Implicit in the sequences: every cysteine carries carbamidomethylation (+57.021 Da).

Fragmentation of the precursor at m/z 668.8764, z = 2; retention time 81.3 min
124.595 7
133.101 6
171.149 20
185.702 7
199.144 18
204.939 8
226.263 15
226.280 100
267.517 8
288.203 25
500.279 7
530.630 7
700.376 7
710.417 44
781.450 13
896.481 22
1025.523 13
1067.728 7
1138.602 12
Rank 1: VVLEDAPLPDIR (99%)
Precursor error: -1.2 ppm; Taxon: Chlamydomonas reinhardtii
Fragment annotation:
- y2, 288.203
- y4, 500.279
- y6, 710.417
- y7, 781.450
- y8, 896.481
- y9, 1025.523
- y10, 1138.602
- b2, 199.144
- a2, 171.149

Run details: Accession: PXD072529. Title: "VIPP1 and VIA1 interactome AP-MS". Organisms in this study: Synechocystis sp. PCC 6803 and Chlamydomonas reinhardtii. Digitonin lysis, anti-VIPP1 (Protein A Dynabeads) or anti-FLAG M2 immunoprecipitation, SDS-PAGE, in-gel reduction, alkylation and trypsin digestion; nano-LC C18 with Orbitrap Exploris 480 FAIMS DDA or Orbitrap Astral DIA. Experimental condition: extract: co-immunoprecipitation eluate, in-gel trypsin digest. Protease: trypsin. Precursor fragmentation: HCD.